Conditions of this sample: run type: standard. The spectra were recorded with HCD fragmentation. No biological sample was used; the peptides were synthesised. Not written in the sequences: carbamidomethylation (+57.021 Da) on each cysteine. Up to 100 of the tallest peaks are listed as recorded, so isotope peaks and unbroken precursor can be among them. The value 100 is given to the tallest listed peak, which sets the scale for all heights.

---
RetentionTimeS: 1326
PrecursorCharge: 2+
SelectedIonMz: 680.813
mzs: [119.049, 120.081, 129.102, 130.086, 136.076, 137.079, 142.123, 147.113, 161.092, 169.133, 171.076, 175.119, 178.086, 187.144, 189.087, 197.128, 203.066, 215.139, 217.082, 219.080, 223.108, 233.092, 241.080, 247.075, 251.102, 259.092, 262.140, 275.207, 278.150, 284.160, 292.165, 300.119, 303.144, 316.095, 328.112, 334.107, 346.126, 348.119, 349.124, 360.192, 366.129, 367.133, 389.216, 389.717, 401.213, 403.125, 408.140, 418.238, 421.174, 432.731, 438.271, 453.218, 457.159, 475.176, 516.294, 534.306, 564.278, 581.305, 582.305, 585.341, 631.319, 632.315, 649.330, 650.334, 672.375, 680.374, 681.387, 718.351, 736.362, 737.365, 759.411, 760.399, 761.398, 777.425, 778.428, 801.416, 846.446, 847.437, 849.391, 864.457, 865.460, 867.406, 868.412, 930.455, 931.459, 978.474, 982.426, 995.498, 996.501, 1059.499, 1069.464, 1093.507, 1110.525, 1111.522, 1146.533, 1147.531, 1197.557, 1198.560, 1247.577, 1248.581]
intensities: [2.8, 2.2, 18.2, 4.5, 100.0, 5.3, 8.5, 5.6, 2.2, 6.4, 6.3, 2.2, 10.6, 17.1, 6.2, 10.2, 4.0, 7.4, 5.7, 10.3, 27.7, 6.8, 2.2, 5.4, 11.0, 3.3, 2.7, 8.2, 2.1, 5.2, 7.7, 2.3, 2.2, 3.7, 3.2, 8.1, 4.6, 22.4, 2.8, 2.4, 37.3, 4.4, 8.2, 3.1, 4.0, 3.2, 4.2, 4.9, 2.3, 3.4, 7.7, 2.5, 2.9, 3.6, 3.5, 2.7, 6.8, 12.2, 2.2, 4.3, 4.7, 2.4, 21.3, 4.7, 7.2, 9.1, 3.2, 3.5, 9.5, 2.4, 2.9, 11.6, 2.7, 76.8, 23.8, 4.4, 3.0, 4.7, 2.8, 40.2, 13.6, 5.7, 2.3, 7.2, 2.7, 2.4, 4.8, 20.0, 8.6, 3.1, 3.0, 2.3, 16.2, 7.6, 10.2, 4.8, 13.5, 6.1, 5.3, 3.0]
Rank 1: YSDMSPVYRDK (near certain, 99%)
PTMs: none
Calculated monoisotopic mass: 1359.6129 Da
Backbone bonds with an ion: 9 of 10
Neutral mass: 1359.611 Da
Residues whose order the peaks leave open: P6-V7
Fragment ions:
- 136.076: imm. Y
- 777.425: y6+
- 864.457: y7+
- 366.129: b3+
- 223.108: a2+
- 778.428: y6+ 13C
- 348.119: b3-H2O+
- 995.498: y8+
- 129.102: y1-H2O+
- 1110.525: y9+
- 865.460: y7+ 13C
- 1197.557: y10+
- 581.305: y4+
- 760.399: y6-NH3+
- 251.102: b2+
- 219.080: int MS
- 197.128: int PV
- 996.501: y8+ 13C
- 389.216: y6++
- 334.107: int SDM
- 1111.522: y9+ 13C
- 564.278: y4-NH3+
- 233.092: b2-H2O+
- 169.133: int PV-CO
- 1198.560: y10+ 13C
- 147.113: y1+
- 247.075: int DM
- 137.079: imm. Y 13C
- 284.160: int SPV
- 418.238: y3+
- 631.319: int PVYRD
- 847.437: y7-NH3+
- 130.086: y1-NH3+
- 367.133: b3+ 13C
- 203.066: int SD
- 401.213: y3-NH3+
- 316.095: int SDM-H2O
- 516.294: int PVYR
- 432.731: y7++
- 389.717: y6++ 13C
- 846.446: y7-H2O+
- 759.411: y6-H2O+
- 349.124: b3-H2O+ 13C
- 262.140: y2+
- 761.398: y6-NH3+ 13C
- 978.474: y8-NH3+
- 360.192: int PVY
- 1093.507: y9-NH3+
- 582.305: y4+ 13C
Probable co-eluting peptide: ITSEEESFYKK, charge 2, m/z 680.83; its peaks: b2+ 215.139, y2+ 275.207, y3+ 438.271, y4+ 585.341, y5+ 672.375, y6+ 801.416, y7+ 930.455, y8+ 1059.499, y9+ 1146.533, y10+ 1247.577